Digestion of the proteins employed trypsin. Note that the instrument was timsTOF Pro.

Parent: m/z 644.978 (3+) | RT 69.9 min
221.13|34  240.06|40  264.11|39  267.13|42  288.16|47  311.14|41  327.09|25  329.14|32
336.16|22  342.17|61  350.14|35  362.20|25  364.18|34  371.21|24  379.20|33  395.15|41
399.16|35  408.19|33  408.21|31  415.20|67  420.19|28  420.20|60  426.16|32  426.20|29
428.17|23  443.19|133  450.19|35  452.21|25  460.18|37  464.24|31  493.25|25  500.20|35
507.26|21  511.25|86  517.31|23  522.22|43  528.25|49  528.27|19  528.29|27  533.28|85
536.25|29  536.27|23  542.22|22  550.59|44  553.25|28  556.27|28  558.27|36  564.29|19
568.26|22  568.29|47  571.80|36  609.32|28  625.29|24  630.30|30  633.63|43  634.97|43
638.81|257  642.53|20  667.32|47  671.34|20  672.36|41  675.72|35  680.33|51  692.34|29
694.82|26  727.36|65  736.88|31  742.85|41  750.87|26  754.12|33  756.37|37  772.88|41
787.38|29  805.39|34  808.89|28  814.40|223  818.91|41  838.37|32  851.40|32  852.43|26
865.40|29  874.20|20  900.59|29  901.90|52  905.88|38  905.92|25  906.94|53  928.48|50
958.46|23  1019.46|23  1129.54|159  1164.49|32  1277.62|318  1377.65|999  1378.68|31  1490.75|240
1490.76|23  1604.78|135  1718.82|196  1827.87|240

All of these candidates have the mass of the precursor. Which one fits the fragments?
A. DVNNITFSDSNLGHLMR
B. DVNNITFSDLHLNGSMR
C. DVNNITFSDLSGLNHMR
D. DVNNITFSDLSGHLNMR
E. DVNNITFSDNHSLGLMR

Answer: D
For the b and y ions, the match counts are 10 for A, 10 for B, 11 for C, 13 for D and 10 for E.

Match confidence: high
Peak identities: b3-H2O+ at 311.14, int. TFS at 336.16, int. FSD at 350.14, y3+ at 420.20, b4-NH3+ at 426.16, b4+ at 443.19, y8++ at 464.24, y4+ at 533.28, b5+ at 556.27, y11-NH3++ at 630.30, y11++ at 638.81, y12-H2O++ at 680.33, y6+ at 727.36, y13-H2O++ at 736.88, b7-NH3+ at 787.38, b15-H2O++ at 805.39, y7+ at 814.40, y15-NH3++ at 851.40, y10+ at 1129.54, y12+ at 1377.65, y13+ at 1490.75, y14+ at 1604.78, y15+ at 1718.82